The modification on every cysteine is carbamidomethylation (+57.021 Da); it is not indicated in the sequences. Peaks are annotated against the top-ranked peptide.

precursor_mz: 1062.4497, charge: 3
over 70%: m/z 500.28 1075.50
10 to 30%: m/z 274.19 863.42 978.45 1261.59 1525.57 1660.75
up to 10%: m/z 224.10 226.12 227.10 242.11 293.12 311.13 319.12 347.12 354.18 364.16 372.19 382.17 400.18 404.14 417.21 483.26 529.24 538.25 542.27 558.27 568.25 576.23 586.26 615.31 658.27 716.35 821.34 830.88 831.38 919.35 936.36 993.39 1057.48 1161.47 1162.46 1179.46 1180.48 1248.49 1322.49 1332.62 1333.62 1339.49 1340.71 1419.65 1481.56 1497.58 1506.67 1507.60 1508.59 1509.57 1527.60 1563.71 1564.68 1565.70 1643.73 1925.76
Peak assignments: y2 274.19 | y4 500.28 | y5 615.31 | y6 716.35 | y7 863.42 | y8 978.45 | y9 1075.50 | y9^2+ 538.25 | y10 1261.59 | y11 1332.62 | y12 1419.65 | y13 1506.67 | y14 1563.71 | y15 1660.75 | y15^2+ 830.88 | b5 529.24 | b6 658.27 | b7 821.34 | b8 936.36 | b9 993.39 | b10 1179.46 | b11 1339.49 | b12 1525.57 | y4-NH3 483.26 | y9-H2O 1057.48 | y15-NH3 1643.73 | b2-NH3 226.12 | b8-NH3 919.35 | b10-H2O 1161.47 | b10-NH3 1162.46 | b11-NH3 1322.49 | b26-NH3^2+ 1497.58 | int. PGS-H2O 224.10 | int. PE 227.10 | int. PGS 242.11 | int. WC-CO 319.12 | int. WC 347.12 | int. PGSSA 400.18 | int. GWC 404.14 | int. PDFTD 576.23 | int. PGSSAW 586.26 | y15^2+ iso1 831.38 | y11 iso1 1333.62
Match: NKDGNEYDGWCWPGSSAWPDFTDPEVR [high, 99%]
Chemical formula: C141H189N37O47S
Calculated mass: 3184.3257 Da
Backbone bonds with an ion: 20 of 26
Protein: Glucosidase II subunit alpha (MEDL_10364, A0A8S3QER1)
Residues: 463-489
Taxon: Mytilus edulis

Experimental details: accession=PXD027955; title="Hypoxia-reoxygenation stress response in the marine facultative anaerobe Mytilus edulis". Taxon: Mytilus edulis. Experimental condition: material: digestive gland mitochondria; extract: phosphoprotein enrichment; treatment: hypoxia-reoxygenation (10 min anoxia, 15 min reoxygenation). Protein cleavage by trypsin. Run on Q Exactive.